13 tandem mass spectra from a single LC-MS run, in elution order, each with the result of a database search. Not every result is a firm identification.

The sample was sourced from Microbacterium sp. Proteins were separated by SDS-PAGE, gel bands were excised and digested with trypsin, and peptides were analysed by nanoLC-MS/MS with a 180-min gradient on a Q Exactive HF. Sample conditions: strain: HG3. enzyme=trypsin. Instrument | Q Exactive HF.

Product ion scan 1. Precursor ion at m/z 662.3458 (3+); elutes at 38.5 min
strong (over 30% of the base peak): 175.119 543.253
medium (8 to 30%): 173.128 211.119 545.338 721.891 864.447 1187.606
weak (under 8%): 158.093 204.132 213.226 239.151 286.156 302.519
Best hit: ARAEDVRPPEGFDVVTAR
Reliability: 0.90
Modified residues: none
Bond coverage: 4 of 17
Measured neutral mass: 1984.016 Da
Stretches of unproven order: A1-D5, V6-R7, P8-D13, V14-A17
Assignments: {"y1": 175.119, "y5": 545.338, "y11": 1187.606, "y13^2": 721.891, "b5": 543.253, "y1-17": 158.093, "b2-17": 211.119}

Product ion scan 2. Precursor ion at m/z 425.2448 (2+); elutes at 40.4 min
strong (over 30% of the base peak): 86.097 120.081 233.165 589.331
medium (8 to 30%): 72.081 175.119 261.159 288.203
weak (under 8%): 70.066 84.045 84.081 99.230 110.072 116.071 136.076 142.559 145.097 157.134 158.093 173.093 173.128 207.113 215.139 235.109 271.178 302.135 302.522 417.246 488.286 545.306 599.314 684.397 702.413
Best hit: FLTAELR
Reliability: 0.99
Modified residues: none
Bond coverage: 6 of 6
Measured neutral mass: 848.475 Da
Stretches of unproven order: none
Assignments: {"y1": 175.119, "y2": 288.203, "y3": 417.246, "y4": 488.286, "y5": 589.331, "y6": 702.413, "b2": 261.159, "y1-17": 158.093, "y2-17": 271.178, "a2": 233.165, "internal-TA-28": 145.097, "internal-TA": 173.093, "internal-LT": 215.139, "internal-TAE": 302.135, "immonium E-18": 84.045, "immonium L/I": 86.097, "immonium F": 120.081}

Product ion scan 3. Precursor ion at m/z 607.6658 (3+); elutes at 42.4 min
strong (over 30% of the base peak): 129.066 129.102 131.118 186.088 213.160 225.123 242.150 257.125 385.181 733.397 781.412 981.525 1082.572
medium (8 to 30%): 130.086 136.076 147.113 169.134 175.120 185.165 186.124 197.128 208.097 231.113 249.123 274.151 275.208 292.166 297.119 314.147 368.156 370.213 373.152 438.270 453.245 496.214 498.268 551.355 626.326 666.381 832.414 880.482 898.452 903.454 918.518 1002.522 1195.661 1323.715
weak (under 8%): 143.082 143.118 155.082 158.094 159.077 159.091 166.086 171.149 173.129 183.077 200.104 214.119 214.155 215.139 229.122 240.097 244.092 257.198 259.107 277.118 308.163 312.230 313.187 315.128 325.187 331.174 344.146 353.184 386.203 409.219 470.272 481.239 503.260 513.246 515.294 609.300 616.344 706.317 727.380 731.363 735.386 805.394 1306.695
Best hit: IQAGQQITTVDDLYKK
Reliability: 0.99
Modified residues: none
Bond coverage: 14 of 15
Measured neutral mass: 1819.976 Da
Stretches of unproven order: I1-Q2
Assignments: {"y1": 147.113, "y2": 275.208, "y3": 438.270, "y4": 551.355, "y5": 666.381, "y6": 781.412, "y7": 880.482, "y8": 981.525, "y9": 1082.572, "y10": 1195.661, "y11": 1323.715, "b2": 242.150, "b3": 313.187, "b4": 370.213, "b5": 498.268, "b6": 626.326, "y1-18": 129.102, "y1-17": 130.086, "y2-18": 257.198, "y11-17": 1306.695, "b2-17": 225.123, "b4-17": 353.184, "b5-17": 481.239, "b6-17": 609.300, "a2": 214.155, "a5": 470.272, "internal-QAG": 257.125, "internal-GQQ": 314.147, "internal-DDL": 344.146, "internal-QAGQ": 385.181, "immonium Y": 136.076}
Probably mixed in: VLVATDLAQER/2 at m/z 607.84, with y1 175.120, b2 213.160, b3 312.230, y4 503.260, y5 616.344, y6 731.363, y7 832.414, y8 903.454, y9 1002.522

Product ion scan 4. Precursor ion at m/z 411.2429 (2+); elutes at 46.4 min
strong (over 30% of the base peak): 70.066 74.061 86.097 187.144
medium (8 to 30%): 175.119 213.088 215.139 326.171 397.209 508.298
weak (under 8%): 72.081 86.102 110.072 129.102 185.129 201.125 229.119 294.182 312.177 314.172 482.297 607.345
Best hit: TILAEFK
Reliability: 0.75
Measured neutral mass: 820.471 Da
Assignments: {"y2": 294.182, "y5": 607.345, "b2": 215.139, "y1-18": 129.102, "a1": 74.061, "a2": 187.144, "internal-LA": 185.129, "internal-LAE": 314.172, "immonium L/I": 86.097}

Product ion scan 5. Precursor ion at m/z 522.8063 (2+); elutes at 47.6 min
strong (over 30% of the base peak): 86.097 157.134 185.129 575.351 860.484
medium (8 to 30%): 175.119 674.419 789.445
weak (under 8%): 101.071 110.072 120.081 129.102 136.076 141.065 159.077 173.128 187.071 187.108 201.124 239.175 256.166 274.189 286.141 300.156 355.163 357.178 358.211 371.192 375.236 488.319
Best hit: ALADVSITVR
Reliability: 0.99
Modified residues: none
Bond coverage: 8 of 9
Measured neutral mass: 1043.598 Da
Stretches of unproven order: A1-L2
Assignments: {"y1": 175.119, "y2": 274.189, "y3": 375.236, "y4": 488.319, "y5": 575.351, "y6": 674.419, "y7": 789.445, "y8": 860.484, "b2": 185.129, "b3": 256.166, "b4": 371.192, "y3-17": 358.211, "a2": 157.134, "internal-AD-28": 159.077, "internal-SI-28": 173.128, "internal-AD": 187.071, "internal-VS": 187.108, "internal-SI": 201.124, "internal-ADV": 286.141, "internal-LAD": 300.156, "immonium L/I": 86.097}

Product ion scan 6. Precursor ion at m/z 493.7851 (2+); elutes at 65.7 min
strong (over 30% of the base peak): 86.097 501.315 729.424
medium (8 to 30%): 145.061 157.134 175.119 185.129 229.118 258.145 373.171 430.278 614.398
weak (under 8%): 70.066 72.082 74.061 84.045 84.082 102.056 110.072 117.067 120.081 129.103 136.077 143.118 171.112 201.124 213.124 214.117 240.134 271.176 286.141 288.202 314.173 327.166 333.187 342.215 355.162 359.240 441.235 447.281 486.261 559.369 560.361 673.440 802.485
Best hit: SGLDLAAALR
Reliability: 0.99
Modified residues: none
Bond coverage: 8 of 9
Measured neutral mass: 985.556 Da
Stretches of unproven order: S1-G2
Assignments: {"y1": 175.119, "y2": 288.202, "y3": 359.240, "y4": 430.278, "y5": 501.315, "y6": 614.398, "y7": 729.424, "b2": 145.061, "b3": 258.145, "b4": 373.171, "b5": 486.261, "y2-17": 271.176, "y3-17": 342.215, "b3-18": 240.134, "b4-18": 355.162, "a2": 117.067, "internal-GL-28": 143.118, "internal-LA-28": 157.134, "internal-GL": 171.112, "internal-LA": 185.129, "internal-LD-28": 201.124, "internal-AAA": 214.117, "internal-LD": 229.118, "internal-GLD": 286.141, "immonium L/I": 86.097}

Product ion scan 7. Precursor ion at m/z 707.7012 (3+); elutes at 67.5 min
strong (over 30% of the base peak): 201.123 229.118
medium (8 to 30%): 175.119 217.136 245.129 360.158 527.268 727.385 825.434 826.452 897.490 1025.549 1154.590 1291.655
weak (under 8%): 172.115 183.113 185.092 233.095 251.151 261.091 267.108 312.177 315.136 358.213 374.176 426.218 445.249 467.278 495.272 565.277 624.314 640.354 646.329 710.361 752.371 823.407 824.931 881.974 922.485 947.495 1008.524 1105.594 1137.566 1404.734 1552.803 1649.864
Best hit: VEMLPFLHEQAVSITNHR
Reliability: 0.99
Modified residues: none
Bond coverage: 15 of 17
Measured neutral mass: 2120.082 Da
Stretches of unproven order: V1-E2, P5-F6
Assignments: {"y1": 175.119, "y2": 312.177, "y3": 426.218, "y4": 527.268, "y5": 640.354, "y6": 727.385, "y7": 826.452, "y8": 897.490, "y9": 1025.549, "y10": 1154.590, "y11": 1291.655, "y11^2": 646.329, "y12": 1404.734, "y14^2": 824.931, "b2": 229.118, "b3": 360.158, "y6-17": 710.361, "y9-17": 1008.524, "y10-17": 1137.566, "a2": 201.123, "internal-ML-28": 217.136, "internal-EM-28": 233.095, "internal-ML": 245.129, "internal-LH": 251.151, "internal-EM": 261.091, "internal-HE": 267.108, "internal-LPF": 358.213, "internal-EML": 374.176, "internal-PFLH": 495.272, "internal-PFLHE": 624.314, "internal-PFLHEQ": 752.371, "y14^2+i": 825.434}

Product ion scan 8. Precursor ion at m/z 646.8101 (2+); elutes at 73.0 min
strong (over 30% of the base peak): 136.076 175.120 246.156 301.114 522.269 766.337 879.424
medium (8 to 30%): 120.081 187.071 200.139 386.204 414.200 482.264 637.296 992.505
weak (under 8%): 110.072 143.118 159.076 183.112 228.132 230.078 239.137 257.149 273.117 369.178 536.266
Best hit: ADNLIEDFEAR
Reliability: 0.99
Modified residues: none
Bond coverage: 8 of 10
Measured neutral mass: 1291.606 Da
Stretches of unproven order: A1-D2, F8-E9
Assignments: {"y1": 175.120, "y2": 246.156, "y4": 522.269, "y5": 637.296, "y6": 766.337, "y7": 879.424, "y8": 992.505, "b2": 187.071, "b3": 301.114, "b4": 414.200, "a2": 159.076, "a3": 273.117, "a4": 386.204, "internal-NL-28": 200.139, "internal-NL": 228.132, "internal-DN": 230.078, "immonium F": 120.081}

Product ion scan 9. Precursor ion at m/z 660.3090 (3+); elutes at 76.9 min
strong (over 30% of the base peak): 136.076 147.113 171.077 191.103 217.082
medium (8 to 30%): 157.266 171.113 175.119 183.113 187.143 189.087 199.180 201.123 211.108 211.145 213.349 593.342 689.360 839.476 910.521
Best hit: TDADDDIEGHAFVFTIGR
Reliability: 0.90
Modified residues: none
Bond coverage: 5 of 17
Measured neutral mass: 1977.905 Da
Stretches of unproven order: T1-D2, A3-H10, F12-V13, F14-G17
Assignments: {"y1": 175.119, "y5": 593.342, "y7": 839.476, "y8": 910.521, "b2": 217.082, "a2": 189.087}

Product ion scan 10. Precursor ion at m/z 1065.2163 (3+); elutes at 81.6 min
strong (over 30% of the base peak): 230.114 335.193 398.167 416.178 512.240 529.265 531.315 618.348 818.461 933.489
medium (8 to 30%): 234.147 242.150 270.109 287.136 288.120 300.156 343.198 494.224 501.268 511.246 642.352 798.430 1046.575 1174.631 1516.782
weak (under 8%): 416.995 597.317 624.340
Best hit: GETQILGVTTLNM[+15.9949]LKM[+15.9949]EQQIDSLSPVTSK
Reliability: 0.90
Modified residues: oxidation on M13 and oxidation on M16
Bond coverage: 13 of 28
Measured neutral mass: 3192.627 Da
Stretches of unproven order: G1-T3, G7-V8, T9-Q18, S22-L23, P25-V26, S28-K29
Assignments: {"y2": 234.147, "y3": 335.193, "y5": 531.315, "y6": 618.348, "y8": 818.461, "y9": 933.489, "y10": 1046.575, "y11": 1174.631, "b3": 288.120, "b4": 416.178, "b5": 529.265, "b6": 642.352, "b8": 798.430, "b3-18": 270.109, "b4-18": 398.167, "b5-18": 511.246, "b5-17": 512.240, "b6-18": 624.340, "a5": 501.268, "internal-TQ": 230.114, "internal-QI": 242.150, "internal-TQI": 343.198}

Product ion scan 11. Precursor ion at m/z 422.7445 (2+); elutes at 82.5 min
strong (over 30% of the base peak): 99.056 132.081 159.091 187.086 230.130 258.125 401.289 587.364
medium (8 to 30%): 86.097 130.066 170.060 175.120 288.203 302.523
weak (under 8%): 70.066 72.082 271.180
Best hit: WANVAKR
Reliability: 0.85
Modified residues: none
Bond coverage: 2 of 6
Measured neutral mass: 843.474 Da
Stretches of unproven order: W1-A2, N3-K6
Assignments: {"y1": 175.120, "y5": 587.364, "b2": 258.125, "a2": 230.130, "immonium V": 72.082, "immonium W": 159.091}

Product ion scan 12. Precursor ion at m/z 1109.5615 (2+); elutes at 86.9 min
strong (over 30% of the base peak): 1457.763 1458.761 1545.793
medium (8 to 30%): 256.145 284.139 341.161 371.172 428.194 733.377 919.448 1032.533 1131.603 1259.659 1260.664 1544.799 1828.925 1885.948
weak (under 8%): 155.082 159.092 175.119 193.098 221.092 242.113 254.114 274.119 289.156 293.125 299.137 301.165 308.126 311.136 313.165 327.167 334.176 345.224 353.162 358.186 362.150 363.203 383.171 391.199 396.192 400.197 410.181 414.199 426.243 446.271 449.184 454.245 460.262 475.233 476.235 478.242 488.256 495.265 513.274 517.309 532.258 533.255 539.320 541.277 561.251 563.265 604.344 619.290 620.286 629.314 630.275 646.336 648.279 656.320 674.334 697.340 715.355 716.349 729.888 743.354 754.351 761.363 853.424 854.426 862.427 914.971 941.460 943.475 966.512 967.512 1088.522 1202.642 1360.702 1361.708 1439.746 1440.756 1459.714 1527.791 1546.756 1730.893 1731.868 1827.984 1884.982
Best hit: GYIGPWSPTGAVLGEESATGIR
Reliability: 0.99
Modified residues: none
Bond coverage: 19 of 21
Measured neutral mass: 2217.108 Da
Stretches of unproven order: G1-Y2, G20-I21
Assignments: {"y1": 175.119, "y3": 345.224, "y4": 446.271, "y5": 517.309, "y6": 604.344, "y7": 733.377, "y8": 862.427, "y9": 919.448, "y10": 1032.533, "y11": 1131.603, "y12": 1202.642, "y13": 1259.659, "y14": 1360.702, "y15": 1457.763, "y16": 1544.799, "y17": 1730.893, "b2": 221.092, "b3": 334.176, "b4": 391.199, "b5": 488.256, "b6": 674.334, "b7": 761.363, "y7-17": 716.349, "y15-18": 1439.746, "b6-18": 656.320, "b7-18": 743.354, "b9-18": 941.460, "a2": 193.098, "a4": 363.203, "a6": 646.336, "internal-GP": 155.082, "internal-PW-28": 256.145, "internal-WS": 274.119, "internal-PW": 284.139, "internal-PTGA": 327.167, "internal-GPW": 341.161, "internal-PWS-18": 353.162, "internal-PWS": 371.172, "internal-GPWS": 428.194, "internal-IGPW": 454.245, "internal-PTGAVL": 539.320, "immonium W": 159.092, "y13+i": 1260.664, "y14+i": 1361.708, "y15+i": 1458.761}

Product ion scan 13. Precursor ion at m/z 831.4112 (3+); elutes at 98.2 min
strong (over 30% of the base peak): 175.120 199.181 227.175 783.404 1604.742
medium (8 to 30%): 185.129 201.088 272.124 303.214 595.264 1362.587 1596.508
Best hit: IIAEAYNIGWMNFWGPNPDKR
Reliability: 0.90
Modified residues: none
Bond coverage: 5 of 20
Measured neutral mass: 2491.212 Da
Stretches of unproven order: A3-I8, G9-W14, G15-D19
Assignments: {"y1": 175.120, "y2": 303.214, "y7": 783.404, "y13": 1604.742, "b2": 227.175, "a2": 199.181, "internal-IA": 185.129, "internal-AE": 201.088, "internal-AEA": 272.124}